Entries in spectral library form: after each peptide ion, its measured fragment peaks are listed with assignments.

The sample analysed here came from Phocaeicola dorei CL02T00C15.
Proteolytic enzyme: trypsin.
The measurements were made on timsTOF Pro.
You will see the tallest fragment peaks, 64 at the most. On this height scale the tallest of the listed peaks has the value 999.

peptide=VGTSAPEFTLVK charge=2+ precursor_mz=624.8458
246.183|24 y2
258.143|24 b3
271.134|21
299.134|92
299.168|22
302.144|23
309.168|20
317.145|75 GTSA internal
327.168|27 b4-H2O
328.168|34
345.174|28 b4
353.190|33
353.198|25
359.267|51 y3
370.209|128
371.192|35
374.173|42 PEF internal
380.192|103
388.221|74 a5
398.204|163 b5-H2O
416.214|105 b5
417.212|30
417.242|127 y7^2+
431.229|23
452.757|29 y8^2+
453.265|43
457.210|38
460.313|72 y4
475.217|45 PEFT internal
516.286|25
524.787|21
528.793|27
529.286|26
533.288|20
537.795|126 y10-H2O^2+
546.802|54 y10^2+
547.309|64 y10^2+ isotope
557.299|23
560.310|46
566.308|88 y11-H2O^2+
566.807|95 y11-NH3^2+
570.291|42
588.299|69 PEFTL internal
589.309|38
593.824|75
606.832|86
607.307|20
607.379|114 y5
615.839|270 prec-H2O^2+
687.372|79 PEFTLV internal
736.428|62 y6
747.398|24
758.408|46
770.400|90
833.476|999 y7
836.496|39
872.407|24 b9-H2O
873.397|21
904.510|247 y8
906.505|66
991.538|229 y9
1092.593|64 y10
1149.608|67 y11
1150.617|76 y11 isotope
Confidence: 0.99